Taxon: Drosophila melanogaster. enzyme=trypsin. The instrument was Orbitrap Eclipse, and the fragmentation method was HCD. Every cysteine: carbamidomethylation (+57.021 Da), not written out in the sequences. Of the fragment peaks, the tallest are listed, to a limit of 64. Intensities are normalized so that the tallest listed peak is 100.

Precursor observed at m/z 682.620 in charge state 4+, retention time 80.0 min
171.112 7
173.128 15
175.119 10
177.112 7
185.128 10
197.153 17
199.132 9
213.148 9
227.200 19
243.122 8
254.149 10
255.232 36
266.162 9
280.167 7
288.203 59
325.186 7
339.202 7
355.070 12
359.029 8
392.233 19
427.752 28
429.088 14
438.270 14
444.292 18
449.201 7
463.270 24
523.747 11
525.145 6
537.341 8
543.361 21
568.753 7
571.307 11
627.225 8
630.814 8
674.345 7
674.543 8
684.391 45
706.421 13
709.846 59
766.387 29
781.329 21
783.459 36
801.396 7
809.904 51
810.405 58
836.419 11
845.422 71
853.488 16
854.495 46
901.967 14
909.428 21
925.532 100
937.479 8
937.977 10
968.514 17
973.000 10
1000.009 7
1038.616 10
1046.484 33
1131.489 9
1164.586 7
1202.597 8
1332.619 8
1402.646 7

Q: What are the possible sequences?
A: KVDVEIVAALASLGTTIHKMCSDLR, firm, 99%

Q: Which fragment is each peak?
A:
175.119  y1
288.203  y2
781.329  y6
909.428  y7
1046.484  y8
523.747  y8²⁺
630.814  y10²⁺
709.846  y12²⁺
766.387  y13²⁺
809.904  y14²⁺
845.422  y15²⁺
901.967  y16²⁺
937.479  y17²⁺
973.000  y18²⁺
571.307  b5
684.391  b6
783.459  b7
392.233  b7²⁺
854.495  b8
427.752  b8²⁺
925.532  b9
463.270  b9²⁺
1038.616  b10
801.396  y14-NH3²⁺
836.419  y15-H2O²⁺
325.186  b3-H2O
171.112  int. VA
185.128  int. AL
266.162  int. HK
810.405  y14²⁺ 13C
937.977  y17²⁺ 13C

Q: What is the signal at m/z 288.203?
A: m/z 288.203 is labelled y2, which refers to the last 2 residues (LR), charge 1+.

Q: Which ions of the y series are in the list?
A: y1, y2, y6, y7, y8, y10, y12, y13, y14, y15, y16, y17 and y18.